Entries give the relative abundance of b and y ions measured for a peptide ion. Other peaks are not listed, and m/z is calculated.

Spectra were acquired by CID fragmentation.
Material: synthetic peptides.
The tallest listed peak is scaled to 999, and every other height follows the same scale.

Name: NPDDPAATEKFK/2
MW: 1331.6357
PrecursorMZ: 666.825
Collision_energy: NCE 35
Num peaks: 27
212.103 29 b2
294.181 54 y2
327.130 40 b3
362.205 1 y6++
422.276 46 y3
442.157 344 b4
446.250 173 y8++
503.764 112 y9++
520.238 4 b10++
539.210 11 b5
551.319 34 y4
561.277 405 y10++
593.772 35 b11++
609.804 688 y11++
610.247 688 b6
652.366 96 y5
681.284 29 b7
723.404 72 y6
782.332 18 b8
794.441 36 y7
891.493 999 y8
911.374 41 b9
1006.520 312 y9
1039.469 30 b10
1121.547 64 y10
1186.537 30 b11
1218.600 7 y11

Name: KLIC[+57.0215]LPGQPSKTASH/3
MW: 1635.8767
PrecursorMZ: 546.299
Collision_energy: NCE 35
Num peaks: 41
156.077 30 y1
178.139 1 b3++
208.100 3 y4++
242.186 39 b2
243.109 39 y2
258.154 3 b4++
272.148 5 y5++
314.146 22 y3
315.664 7 y6++
355.270 173 b3
363.223 39 b6++
364.190 659 y7++
391.733 48 b7++
415.194 93 y4
428.220 12 y8++
455.763 74 b8++
456.730 24 y9++
504.289 11 b9++
505.257 388 y10++
515.301 92 b4
561.799 125 y11++
628.385 511 b5
630.321 116 y6
641.814 203 y12++
662.376 14 b12++
698.356 399 y13++
725.438 12 b6
727.373 999 y7
741.411 134 b14++
754.898 407 y14++
782.459 150 b7
855.432 19 y8
910.518 340 b8
912.453 59 y9
1007.571 1 b9
1009.506 157 y10
1094.603 14 b10
1122.590 11 y11
1222.698 4 b11
1282.621 3 y12
1394.782 1 b13

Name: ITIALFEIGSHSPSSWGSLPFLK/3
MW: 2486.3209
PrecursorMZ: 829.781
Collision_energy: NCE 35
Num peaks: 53
260.197 15 y2
328.223 9 b3
381.231 39 y7++
399.260 32 b4
407.265 32 y3
474.271 52 y8++
504.318 673 y4
512.344 53 b5
517.787 54 y9++
561.303 10 y10++
591.830 25 b11++
609.830 151 y11++
617.402 155 y5
635.346 41 b12++
653.346 128 y12++
659.413 31 b6
704.434 230 y6
721.875 108 y13++
727.388 134 b14++
761.456 999 y7
765.391 96 y14++
788.455 43 b7
793.902 180 y15++
850.444 130 y16++
863.944 107 b16++
892.454 251 b17++
901.539 38 b8
914.965 75 y17++
935.970 200 b18++
947.535 296 y8
958.561 60 b9
988.499 293 y18++
992.512 499 b19++
1034.567 85 y9
1045.041 88 y19++
1045.593 128 b10
1080.560 147 y20++
1114.573 72 b21++
1121.599 64 y10
1137.102 83 y21++
1171.115 64 b22++
1182.652 103 b11
1187.626 47 y22++
1218.652 62 y11
1269.684 122 b12
1305.684 6 y12
1366.737 3 b13
1442.743 2 y13
1453.769 61 b14
1529.775 1 y14
1540.801 42 b15
1726.880 13 b16
1984.017 4 b19

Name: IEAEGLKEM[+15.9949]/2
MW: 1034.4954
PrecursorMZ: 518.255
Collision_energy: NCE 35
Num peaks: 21
166.053 20 y1
243.134 448 b2
295.096 26 y2
297.152 1 y5++
314.171 124 b3
361.673 4 y6++
371.211 12 b7++
397.192 47 y7++
423.191 232 y3
435.732 85 b8++
443.214 148 b4
461.713 24 y8++
500.235 112 b5
536.275 79 y4
593.296 410 y5
613.319 95 b6
722.339 192 y6
741.414 25 b7
793.376 999 y7
870.457 58 b8
922.419 51 y8

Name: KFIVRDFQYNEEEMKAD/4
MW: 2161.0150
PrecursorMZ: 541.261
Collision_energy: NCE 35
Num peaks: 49
167.092 4 y3++
195.131 12 b3++
205.082 32 y2
215.480 8 b5+++
232.612 9 y4++
253.822 2 b6+++
276.171 4 b2
297.134 54 y5++
302.845 6 b7+++
322.716 8 b5++
333.177 126 y3
345.531 11 b8+++
361.655 59 y6++
380.229 19 b6++
389.255 13 b3
399.885 18 b9+++
426.176 73 y7++
437.900 130 b10+++
453.763 42 b7++
464.217 411 y4
480.914 609 b11+++
483.198 31 y8++
488.323 65 b4
517.793 351 b8++
523.928 853 b12+++
558.907 5 y13+++
564.729 18 y9++
566.942 221 b13+++
593.260 793 y5
599.324 250 b9++
653.321 84 b15+++
656.346 592 b10++
677.000 280 b16+++
702.293 120 y11++
720.867 999 b11++
722.303 576 y6
759.451 16 b6
759.806 16 y12++
785.388 340 b12++
849.910 109 b13++
851.345 99 y7
887.391 2 y14++
906.520 10 b7
915.430 42 b14++
965.388 3 y8
979.477 20 b15++
1017.467 2 y16++
1034.578 2 b8
1128.451 1 y9

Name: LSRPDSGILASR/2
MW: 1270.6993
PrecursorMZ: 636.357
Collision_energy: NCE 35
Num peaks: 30
201.123 14 b2
262.151 21 y2
328.672 2 b6++
333.188 25 y3
352.208 11 y7++
357.182 211 b7++
357.224 211 b3
413.725 11 b8++
446.272 60 y4
454.277 7 b4
458.248 49 y9++
470.267 31 b9++
505.785 16 b10++
536.299 72 y10++
549.301 15 b11++
559.356 21 y5
569.304 803 b5
579.815 49 y11++
616.378 78 y6
656.336 23 b6
703.410 999 y7
713.358 33 b7
818.437 34 y8
826.442 127 b8
915.489 730 y9
939.526 126 b9
1010.563 110 b10
1071.591 3 y10
1097.595 86 b11
1158.623 1 y11

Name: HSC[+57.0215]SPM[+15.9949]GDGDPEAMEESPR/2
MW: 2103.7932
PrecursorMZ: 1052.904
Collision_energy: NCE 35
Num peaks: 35
359.204 107 y3
385.129 33 b3
472.161 123 b4
473.163 68 b9++
488.246 135 y4
523.235 8 y9++
617.289 110 y5
695.283 15 y13++
744.763 25 b14++
748.329 150 y6
768.801 75 y14++
773.271 38 b7
809.284 5 b15++
819.367 386 y7
860.843 22 y16++
888.297 350 b8
917.322 27 b17++
940.858 79 y17++
948.409 41 y8
984.374 35 y18++
1045.462 999 y9
1060.346 36 b10
1160.489 5 y10
1217.510 208 y11
1286.441 24 b12
1332.537 26 y12
1389.559 78 y13
1488.519 26 b14
1617.561 30 b15
1633.647 100 y15
1720.679 87 y16
1746.604 21 b16
1833.636 21 b17
1880.710 59 y17
1967.742 13 y18